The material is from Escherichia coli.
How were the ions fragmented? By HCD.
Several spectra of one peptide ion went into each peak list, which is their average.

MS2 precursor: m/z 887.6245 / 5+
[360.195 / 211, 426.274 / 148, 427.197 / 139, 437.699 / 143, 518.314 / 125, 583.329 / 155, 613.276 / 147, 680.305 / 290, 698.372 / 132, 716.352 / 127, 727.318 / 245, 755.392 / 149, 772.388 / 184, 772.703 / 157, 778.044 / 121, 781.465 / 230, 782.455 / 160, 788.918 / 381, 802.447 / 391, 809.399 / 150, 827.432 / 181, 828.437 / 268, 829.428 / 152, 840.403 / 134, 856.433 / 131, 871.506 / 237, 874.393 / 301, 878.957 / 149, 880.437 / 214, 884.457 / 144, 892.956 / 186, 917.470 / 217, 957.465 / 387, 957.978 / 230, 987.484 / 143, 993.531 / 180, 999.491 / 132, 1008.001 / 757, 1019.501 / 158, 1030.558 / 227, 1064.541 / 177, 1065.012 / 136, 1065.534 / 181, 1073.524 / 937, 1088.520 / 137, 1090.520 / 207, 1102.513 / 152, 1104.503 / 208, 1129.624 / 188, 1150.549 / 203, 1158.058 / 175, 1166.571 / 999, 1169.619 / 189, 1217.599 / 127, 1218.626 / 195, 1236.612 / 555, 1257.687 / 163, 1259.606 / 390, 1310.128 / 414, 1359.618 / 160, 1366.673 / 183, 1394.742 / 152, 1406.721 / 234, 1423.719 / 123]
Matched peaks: y18²⁺ (1166.57), y17²⁺ (1073.52), y16²⁺ (1008.00), y20²⁺ (1310.13), y6 (802.45), y19²⁺ (1259.61), y15²⁺ (957.47), y13²⁺ (828.44), int(PQSNWN) (727.32), y15²⁺ M+1 (957.98), y8 (1030.56), y7 (917.47), b9 (1104.50), y9 (1129.62), y14²⁺ (892.96), y21²⁺ (1366.67), y18-NH3²⁺ (1158.06), y10 (1257.69), y11 (1394.74), int(PQSNW) (613.28), int(PQSN) (427.20), y17-NH3²⁺ (1065.01), y16-NH3²⁺ (999.49), b10 (1217.60), y4 (518.31), y18³⁺ (778.04)
Best hit: VMPQSNWNFLDQELLTWWMTEENFHQVIDHFLVMR
Confidence: 99%
Formula: C204H293N51O55S3
Monoisotopic mass: 4433.0860 Da
Intensity explained: 51%
Bonds covered: 18 of 34
Taxon: Escherichia coli
Order not fixed by the main ion series: V1-F9, D11-L14, N23-F24, H30-F31, L32-R35